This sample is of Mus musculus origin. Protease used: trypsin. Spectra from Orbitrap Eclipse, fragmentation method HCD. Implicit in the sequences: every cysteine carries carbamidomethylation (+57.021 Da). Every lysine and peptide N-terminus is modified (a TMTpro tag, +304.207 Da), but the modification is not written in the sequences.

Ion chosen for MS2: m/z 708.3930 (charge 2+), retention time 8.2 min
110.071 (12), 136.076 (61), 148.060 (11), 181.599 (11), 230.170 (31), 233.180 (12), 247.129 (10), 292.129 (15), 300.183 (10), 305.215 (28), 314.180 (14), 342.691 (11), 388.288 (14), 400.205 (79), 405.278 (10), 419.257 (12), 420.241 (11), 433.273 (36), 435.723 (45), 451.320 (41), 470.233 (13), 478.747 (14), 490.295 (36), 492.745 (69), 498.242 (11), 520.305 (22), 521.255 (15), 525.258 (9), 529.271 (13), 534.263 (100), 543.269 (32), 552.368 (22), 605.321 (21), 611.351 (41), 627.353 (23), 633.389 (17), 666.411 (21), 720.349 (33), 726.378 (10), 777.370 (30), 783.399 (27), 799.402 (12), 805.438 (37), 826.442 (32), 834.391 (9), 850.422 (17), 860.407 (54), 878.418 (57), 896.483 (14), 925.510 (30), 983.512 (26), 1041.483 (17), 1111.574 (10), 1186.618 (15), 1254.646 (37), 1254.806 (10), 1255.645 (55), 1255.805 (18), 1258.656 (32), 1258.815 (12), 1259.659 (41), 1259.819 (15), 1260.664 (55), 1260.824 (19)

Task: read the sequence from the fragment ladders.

Precursor record: m/z 708.3930 | charge 2+ | neutral mass 1414.771 Da.

y fragments, read from the C-terminus, starting with one water and one proton (19.018):
y1 451.320: +432.302 = K(+304.21)
y2 611.351: +160.031 = C(+57.02)
y3 726.378: +115.027 = D
y4 783.399: +57.021 = G
y5 896.483: +113.084 = L/I
y6 983.512: +87.029 = S
Interval from the last y ion to the full peptide (MH+): 432.27 = Q with the terminal +304.21

With a proton (1.007) as the starting point, the b ladder from the N-terminus reads:
b1 433.273: +432.266 = Q with the terminal +304.21
b2 520.305: +87.032 = S
b3 633.389: +113.084 = L/I
b5 805.438: +172.049 = perhaps D + G (order unknown)
MH+ minus water minus the last b ion: 592.33 = perhaps C(+57.02) + K(+304.21) (order unknown)

The peptide that matches is QSLGDCK, with a calculated mass of 1414.774 Da. The steps do not tell L from I, so the letters chosen there are not shown by the ladders.

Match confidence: confident, 99%
Fragment annotation:
| m/z | ion |
|---|---|
| 611.351 | y(2) |
| 451.320 | y(1) |
| 805.438 | b(5) |
| 433.273 | b(1) |
| 305.215 | whole tag |
| 783.399 | y(4) |
| 983.512 | y(6) |
| 520.305 | b(2) |
| 633.389 | b(3) |
| 896.483 | y(5) |
| 405.278 | a(1) |
| 726.378 | y(3) |